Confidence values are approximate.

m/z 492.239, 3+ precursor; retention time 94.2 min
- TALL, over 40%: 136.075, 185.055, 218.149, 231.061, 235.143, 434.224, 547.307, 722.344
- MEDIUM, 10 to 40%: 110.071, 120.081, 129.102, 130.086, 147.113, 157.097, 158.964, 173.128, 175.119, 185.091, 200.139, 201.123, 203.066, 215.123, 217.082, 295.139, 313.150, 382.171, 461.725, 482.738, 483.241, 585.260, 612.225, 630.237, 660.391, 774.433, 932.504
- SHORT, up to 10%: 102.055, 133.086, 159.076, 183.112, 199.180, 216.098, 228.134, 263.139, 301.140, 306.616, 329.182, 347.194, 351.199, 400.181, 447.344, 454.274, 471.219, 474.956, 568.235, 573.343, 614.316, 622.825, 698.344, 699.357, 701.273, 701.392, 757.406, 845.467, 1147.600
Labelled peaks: -
Leading candidate: unidentified
Precursor neutral mass: 1473.695 Da

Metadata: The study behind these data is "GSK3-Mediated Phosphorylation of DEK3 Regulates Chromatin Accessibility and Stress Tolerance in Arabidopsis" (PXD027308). Sampled organism(s): Arabidopsis thaliana. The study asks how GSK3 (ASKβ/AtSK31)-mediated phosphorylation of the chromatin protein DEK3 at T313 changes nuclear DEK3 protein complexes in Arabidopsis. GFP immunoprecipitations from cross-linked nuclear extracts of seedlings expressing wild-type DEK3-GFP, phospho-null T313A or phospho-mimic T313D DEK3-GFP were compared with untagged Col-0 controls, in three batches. The sample: material: seedling nuclei; time: 10 days old; genotype: DEK3 T313D-GFP (phospho-mimic); treatment: GFP immunoprecipitation; extract: anti-GFP pull-down of cross-linked nuclear extract. Protease: trypsin. Measured on Q Exactive (HCD).